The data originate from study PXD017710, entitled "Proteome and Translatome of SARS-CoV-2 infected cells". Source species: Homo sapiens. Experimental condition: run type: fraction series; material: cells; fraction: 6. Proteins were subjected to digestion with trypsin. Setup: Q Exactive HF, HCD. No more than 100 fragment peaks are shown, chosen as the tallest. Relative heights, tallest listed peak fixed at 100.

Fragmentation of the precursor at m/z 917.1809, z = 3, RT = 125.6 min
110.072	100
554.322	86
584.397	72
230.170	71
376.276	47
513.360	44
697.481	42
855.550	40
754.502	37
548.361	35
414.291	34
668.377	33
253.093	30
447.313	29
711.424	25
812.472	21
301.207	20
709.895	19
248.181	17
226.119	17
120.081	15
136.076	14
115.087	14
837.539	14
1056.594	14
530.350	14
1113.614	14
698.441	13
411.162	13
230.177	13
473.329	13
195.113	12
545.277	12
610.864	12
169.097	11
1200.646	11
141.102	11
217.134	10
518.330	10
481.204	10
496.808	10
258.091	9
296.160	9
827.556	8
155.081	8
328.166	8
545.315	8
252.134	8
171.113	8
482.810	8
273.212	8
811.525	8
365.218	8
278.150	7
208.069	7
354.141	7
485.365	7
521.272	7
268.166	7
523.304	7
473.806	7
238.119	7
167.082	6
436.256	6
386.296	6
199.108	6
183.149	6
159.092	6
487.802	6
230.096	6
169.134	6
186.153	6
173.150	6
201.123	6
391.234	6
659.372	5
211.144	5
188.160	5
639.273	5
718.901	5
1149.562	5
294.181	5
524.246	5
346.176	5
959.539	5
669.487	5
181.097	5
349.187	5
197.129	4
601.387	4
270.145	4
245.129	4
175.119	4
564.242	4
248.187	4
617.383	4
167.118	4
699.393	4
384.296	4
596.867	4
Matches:
* [TMT6plex]-ALVAIGTHDLDTLSGPFTYTAK[TMT6plex]: 0.99
Modified residues: a TMT 6/10/11-plex tag on the N-terminus and a TMT 6/10/11-plex tag on K22
Molecular formula: C120[13C]8H203N27[15N]2O37
Monoisotopic mass: 2748.5104 Da
Mass error: +3.8 ppm
Share of listed intensity explained: 73%
Backbone bonds with an ion: 21 of 21
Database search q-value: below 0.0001
From protein: Phenylalanine--tRNA ligase beta subunit (FARSB, Q9NSD9)
Protein positions: 155-176
Ions assigned: 110.072 imm(H), 120.081 imm(F), 136.076 imm(Y), 155.081 int. GP, 171.113 int. VA, 201.123 int. LS, 217.134 int. PF-CO, 230.170 intact tag, 245.129 int. PF, 253.093 int. HD, 273.212 a1, 301.207 b1, 328.166 int. PFT-H2O, 346.176 int. PFT, 354.141 int. THD, 376.276 y1, 386.296 a2, 411.162 int. GTHD, 414.291 b2, 447.313 y2, 481.204 int. HDLD, 485.365 a3, 487.802 b8-H2O++, 496.808 b8++, 513.360 b3, 530.350 y3-H2O, 545.315 b9-H2O++, 548.361 y3, 554.322 b9++, 584.397 b4, 610.864 b10++, 659.372 b11-H2O++, 668.377 b11++, 669.487 a5, 697.481 b5, 709.895 b12-H2O++, 711.424 y4, 718.901 b12++, 754.502 b6, 812.472 y5, 827.556 a7, 837.539 b7-H2O, 855.550 b7, 959.539 y6, 1056.594 y7, 1113.614 y8, 1200.646 y9